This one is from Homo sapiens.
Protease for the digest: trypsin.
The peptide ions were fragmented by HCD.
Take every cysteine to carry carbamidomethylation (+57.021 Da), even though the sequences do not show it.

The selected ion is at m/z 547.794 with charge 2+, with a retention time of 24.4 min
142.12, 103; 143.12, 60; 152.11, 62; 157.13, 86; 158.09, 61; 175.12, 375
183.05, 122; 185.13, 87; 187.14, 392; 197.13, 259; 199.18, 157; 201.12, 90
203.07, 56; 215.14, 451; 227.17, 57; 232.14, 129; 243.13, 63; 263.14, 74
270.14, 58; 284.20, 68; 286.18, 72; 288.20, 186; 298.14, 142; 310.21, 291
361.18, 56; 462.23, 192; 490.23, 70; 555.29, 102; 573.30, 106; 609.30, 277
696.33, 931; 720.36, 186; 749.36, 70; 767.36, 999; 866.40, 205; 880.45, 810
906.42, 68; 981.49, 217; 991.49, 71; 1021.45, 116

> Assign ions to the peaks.
157.13 LA-CO internal | 158.09 y1-NH3 | 175.12 y1 | 185.13 LA internal | 187.14 a2 | 197.13 b2-H2O | 215.14 b2 | 232.14 y2 | 286.18 TLA internal | 310.21 b3-H2O | 361.18 y3 | 462.23 y4 | 609.30 y5 | 696.33 y6 | 749.36 y7-H2O | 767.36 y7 | 880.45 y8 | 981.49 y9

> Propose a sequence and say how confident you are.
LTLASFTQ[Deamidated]GR
P(correct): 0.99